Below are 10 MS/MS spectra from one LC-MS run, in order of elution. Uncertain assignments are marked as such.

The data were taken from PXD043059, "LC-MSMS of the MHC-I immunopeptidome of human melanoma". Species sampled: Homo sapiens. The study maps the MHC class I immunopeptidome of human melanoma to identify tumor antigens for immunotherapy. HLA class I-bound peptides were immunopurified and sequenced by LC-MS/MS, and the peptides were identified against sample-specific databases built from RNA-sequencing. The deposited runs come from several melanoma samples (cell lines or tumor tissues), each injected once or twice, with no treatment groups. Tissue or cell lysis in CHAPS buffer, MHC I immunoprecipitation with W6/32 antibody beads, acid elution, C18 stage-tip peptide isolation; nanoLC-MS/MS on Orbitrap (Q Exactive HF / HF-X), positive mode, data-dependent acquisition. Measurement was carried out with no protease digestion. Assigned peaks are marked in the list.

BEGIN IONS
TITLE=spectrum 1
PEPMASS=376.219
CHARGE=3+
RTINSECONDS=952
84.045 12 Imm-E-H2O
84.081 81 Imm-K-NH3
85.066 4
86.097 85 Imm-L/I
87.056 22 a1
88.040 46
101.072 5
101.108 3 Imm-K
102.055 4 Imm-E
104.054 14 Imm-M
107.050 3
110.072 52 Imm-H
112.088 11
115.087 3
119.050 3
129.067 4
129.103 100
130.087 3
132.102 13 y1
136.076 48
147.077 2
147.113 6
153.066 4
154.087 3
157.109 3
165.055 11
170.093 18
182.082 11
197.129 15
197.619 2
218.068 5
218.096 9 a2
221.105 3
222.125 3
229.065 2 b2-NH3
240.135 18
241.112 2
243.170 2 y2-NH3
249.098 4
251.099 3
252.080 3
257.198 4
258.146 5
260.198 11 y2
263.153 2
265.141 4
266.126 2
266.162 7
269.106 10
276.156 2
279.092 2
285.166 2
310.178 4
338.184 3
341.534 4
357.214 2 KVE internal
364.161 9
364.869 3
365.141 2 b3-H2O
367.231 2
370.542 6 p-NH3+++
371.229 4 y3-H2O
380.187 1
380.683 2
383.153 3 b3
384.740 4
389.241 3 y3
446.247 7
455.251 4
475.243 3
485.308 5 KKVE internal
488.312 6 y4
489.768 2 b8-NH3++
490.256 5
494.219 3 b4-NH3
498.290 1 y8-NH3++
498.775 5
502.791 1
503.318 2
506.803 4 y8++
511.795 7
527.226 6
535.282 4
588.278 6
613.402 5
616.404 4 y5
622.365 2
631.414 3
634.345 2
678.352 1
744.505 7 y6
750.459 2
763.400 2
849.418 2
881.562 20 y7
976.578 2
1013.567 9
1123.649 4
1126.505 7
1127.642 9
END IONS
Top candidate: NMHKKVEKL, probability 99%
Bonds covered: 8 of 8

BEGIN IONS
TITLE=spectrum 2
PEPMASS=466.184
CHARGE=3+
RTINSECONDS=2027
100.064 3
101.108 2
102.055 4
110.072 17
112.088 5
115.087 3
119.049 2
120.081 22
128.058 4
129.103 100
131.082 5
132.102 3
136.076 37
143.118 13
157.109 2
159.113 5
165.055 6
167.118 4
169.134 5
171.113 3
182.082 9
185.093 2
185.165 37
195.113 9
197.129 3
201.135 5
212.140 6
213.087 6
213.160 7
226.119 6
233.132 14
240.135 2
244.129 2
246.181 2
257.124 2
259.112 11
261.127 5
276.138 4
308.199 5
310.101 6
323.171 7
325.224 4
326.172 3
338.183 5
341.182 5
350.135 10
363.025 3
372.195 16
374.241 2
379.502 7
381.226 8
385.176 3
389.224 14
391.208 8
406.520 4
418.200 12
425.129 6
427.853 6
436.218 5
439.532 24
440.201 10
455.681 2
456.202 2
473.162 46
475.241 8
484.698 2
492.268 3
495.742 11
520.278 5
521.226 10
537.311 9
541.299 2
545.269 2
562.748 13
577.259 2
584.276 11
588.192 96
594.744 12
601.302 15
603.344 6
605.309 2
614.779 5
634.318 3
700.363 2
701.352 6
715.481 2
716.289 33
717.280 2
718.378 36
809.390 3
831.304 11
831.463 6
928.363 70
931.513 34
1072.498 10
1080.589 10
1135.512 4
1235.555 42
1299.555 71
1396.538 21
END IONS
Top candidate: no reliable match

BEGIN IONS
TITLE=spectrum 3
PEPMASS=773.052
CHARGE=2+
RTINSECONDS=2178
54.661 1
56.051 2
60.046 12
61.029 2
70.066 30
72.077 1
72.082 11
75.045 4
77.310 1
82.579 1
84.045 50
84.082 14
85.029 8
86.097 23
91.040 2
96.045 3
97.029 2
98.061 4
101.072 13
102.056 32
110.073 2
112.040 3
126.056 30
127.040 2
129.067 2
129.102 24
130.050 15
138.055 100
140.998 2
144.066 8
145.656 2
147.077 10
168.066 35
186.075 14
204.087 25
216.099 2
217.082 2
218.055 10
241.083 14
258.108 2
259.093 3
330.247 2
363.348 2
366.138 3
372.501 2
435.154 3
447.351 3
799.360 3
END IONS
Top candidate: unassigned

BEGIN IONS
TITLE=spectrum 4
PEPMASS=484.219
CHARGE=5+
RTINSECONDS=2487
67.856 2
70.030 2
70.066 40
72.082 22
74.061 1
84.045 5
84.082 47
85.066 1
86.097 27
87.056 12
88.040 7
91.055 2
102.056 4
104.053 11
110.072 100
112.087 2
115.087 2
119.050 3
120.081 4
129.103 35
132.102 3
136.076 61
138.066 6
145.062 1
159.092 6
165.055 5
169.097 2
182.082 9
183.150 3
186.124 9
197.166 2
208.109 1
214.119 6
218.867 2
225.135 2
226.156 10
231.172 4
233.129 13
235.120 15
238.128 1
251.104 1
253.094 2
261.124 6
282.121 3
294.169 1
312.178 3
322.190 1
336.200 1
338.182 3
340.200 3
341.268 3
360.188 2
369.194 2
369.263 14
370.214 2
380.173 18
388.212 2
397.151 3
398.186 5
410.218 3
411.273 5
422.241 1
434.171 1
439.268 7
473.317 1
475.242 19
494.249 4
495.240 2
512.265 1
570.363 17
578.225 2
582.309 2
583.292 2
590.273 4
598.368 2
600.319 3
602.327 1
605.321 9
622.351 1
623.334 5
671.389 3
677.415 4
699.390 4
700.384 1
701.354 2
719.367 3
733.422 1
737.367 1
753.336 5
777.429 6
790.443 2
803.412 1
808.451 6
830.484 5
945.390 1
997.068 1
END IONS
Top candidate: no confident match

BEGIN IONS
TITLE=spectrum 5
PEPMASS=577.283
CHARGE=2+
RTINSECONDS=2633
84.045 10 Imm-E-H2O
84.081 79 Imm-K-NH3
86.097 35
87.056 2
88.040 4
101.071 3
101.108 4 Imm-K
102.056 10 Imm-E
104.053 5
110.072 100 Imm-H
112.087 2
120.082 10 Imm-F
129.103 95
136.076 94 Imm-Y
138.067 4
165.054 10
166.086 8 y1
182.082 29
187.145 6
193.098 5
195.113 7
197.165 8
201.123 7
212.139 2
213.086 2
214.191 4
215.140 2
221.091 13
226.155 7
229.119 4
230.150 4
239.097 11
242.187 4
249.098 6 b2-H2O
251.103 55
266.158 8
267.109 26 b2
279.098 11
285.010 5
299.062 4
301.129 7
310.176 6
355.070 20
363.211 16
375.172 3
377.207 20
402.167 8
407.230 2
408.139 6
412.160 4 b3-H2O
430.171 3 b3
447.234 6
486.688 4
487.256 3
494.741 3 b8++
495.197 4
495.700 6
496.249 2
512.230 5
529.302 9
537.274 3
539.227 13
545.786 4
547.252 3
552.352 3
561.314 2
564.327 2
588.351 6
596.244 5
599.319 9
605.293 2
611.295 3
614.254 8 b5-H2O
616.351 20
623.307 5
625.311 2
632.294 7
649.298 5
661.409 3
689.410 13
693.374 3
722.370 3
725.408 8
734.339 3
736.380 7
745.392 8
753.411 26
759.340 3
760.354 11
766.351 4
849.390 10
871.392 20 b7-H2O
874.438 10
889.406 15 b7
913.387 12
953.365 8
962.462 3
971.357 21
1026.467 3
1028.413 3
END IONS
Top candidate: HEYTTKEVF, probability 70%

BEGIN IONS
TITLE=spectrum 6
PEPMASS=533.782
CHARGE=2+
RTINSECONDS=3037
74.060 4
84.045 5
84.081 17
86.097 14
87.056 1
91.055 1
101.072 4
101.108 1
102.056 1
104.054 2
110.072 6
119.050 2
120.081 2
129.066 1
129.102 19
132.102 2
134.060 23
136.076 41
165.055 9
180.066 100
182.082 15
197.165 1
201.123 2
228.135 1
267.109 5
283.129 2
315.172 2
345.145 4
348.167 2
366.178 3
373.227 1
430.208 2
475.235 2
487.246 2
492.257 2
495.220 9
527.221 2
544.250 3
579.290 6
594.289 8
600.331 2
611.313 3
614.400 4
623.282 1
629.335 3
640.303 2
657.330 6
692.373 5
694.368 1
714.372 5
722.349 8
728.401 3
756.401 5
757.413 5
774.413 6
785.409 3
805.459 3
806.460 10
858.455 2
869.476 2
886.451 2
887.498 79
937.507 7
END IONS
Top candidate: no confident match
Seems to contain ions of: KMIISPGRY, 2+, precursor 532.80. Ions: y1 = 182.082 | b3 = 373.227 | y4 = 492.257 | y5 = 579.290 | y6 = 692.373 | y7 = 805.459

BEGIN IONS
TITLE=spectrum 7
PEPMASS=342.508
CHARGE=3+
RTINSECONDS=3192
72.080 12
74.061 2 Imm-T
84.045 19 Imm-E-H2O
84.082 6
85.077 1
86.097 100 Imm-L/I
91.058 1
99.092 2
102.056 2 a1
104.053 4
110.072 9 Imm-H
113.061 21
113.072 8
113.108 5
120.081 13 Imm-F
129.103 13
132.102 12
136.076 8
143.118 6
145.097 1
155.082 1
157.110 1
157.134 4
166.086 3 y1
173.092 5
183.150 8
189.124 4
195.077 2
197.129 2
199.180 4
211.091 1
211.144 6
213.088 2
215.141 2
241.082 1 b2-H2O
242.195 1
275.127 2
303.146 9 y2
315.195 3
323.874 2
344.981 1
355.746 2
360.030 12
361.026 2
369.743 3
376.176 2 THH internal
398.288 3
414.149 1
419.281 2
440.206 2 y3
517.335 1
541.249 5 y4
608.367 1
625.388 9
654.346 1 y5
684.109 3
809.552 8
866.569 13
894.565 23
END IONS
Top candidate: EELLTHHF, probability 90%
Bonds covered: 5 of 7

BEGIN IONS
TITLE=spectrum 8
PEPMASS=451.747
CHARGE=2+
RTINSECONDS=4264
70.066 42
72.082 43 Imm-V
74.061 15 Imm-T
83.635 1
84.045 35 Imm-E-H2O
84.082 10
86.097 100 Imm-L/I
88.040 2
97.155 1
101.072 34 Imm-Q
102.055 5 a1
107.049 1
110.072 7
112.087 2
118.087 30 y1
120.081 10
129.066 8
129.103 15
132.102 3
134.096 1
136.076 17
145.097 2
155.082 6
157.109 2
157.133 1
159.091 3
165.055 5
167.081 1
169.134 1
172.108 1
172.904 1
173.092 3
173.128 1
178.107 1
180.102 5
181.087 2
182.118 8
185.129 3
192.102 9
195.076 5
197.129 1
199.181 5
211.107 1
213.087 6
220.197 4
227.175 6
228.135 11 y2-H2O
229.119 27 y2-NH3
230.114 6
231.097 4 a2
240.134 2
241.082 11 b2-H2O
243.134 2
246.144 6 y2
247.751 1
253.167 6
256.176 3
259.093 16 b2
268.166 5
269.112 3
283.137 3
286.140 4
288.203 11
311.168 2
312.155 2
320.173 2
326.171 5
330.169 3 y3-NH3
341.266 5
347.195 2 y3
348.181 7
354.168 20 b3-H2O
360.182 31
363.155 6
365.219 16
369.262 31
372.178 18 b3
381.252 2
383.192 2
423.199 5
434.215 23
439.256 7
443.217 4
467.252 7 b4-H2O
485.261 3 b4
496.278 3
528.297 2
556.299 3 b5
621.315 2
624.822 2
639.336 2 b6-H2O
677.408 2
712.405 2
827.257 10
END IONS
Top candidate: EELLATQV, probability 95%
Bonds covered: 6 of 7

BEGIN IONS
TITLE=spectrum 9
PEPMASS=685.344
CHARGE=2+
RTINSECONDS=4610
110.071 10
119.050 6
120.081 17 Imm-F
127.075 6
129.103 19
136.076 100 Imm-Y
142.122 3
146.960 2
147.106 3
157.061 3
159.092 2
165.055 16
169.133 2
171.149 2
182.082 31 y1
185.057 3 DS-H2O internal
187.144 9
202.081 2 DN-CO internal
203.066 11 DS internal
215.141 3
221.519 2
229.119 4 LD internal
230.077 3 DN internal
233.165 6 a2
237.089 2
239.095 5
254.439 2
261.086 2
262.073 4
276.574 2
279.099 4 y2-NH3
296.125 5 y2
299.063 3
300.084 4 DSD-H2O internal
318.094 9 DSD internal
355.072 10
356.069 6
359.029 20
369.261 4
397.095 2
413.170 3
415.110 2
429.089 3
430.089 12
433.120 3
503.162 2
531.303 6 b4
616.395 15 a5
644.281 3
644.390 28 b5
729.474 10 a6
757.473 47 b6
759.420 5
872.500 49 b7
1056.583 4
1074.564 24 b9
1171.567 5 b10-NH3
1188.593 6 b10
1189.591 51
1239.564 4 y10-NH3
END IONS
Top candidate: IFRNILDSDNY, probability 95%
Bonds covered: 6 of 10

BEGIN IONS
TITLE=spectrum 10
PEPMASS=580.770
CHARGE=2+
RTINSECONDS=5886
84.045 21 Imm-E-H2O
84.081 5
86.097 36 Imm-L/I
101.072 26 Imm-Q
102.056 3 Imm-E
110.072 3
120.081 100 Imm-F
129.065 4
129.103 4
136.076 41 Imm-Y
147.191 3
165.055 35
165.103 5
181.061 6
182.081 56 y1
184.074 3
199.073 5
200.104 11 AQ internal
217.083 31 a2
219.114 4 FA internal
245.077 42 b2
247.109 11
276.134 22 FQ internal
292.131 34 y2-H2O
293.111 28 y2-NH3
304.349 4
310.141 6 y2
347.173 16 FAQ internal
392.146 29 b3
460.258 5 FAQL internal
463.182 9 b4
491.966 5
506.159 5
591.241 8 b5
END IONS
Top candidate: DEFAQLFQY, probability 95%
Bonds covered: 6 of 8